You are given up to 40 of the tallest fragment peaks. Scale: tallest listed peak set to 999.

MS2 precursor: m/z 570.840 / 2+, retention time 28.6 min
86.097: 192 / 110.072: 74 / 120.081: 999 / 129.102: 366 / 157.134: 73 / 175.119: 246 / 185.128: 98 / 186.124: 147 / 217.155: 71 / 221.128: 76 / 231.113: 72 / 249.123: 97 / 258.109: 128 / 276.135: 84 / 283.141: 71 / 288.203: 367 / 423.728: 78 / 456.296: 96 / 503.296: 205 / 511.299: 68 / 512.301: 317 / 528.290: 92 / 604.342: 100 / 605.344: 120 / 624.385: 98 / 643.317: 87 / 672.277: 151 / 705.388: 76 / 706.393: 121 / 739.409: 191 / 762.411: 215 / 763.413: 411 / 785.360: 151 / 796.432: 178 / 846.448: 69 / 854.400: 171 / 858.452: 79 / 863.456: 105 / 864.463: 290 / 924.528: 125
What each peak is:
217.155: y2
511.299: b5
624.385: b6
739.409: b7
796.432: b8
924.528: b9
512.301: b10++
503.296: b10-H2O++
86.097: imm L/I
Candidate: GRPTVLDGKVV
Estimated probability: 99%
Mods: none | Molecular formula: C50H89N15O15 | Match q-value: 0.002 | Source protein: Dihydroorotase (pyrC, Q0RF78) | Neutral mass: 1139.665 Da | Order not fixed by the main ion series: G1-V5
Looks chimeric with: AGFTGTTTLNR, 2+, precursor 569.80. Ions: y1 175.119, b3 276.135, y5 604.342, y6 705.388, y7 762.411, y8 863.456

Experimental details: Taxonomy: Frankia alni ACN14a. The sample: strain: ACN14a. Protein cleavage by trypsin. The instrument used was Q Exactive.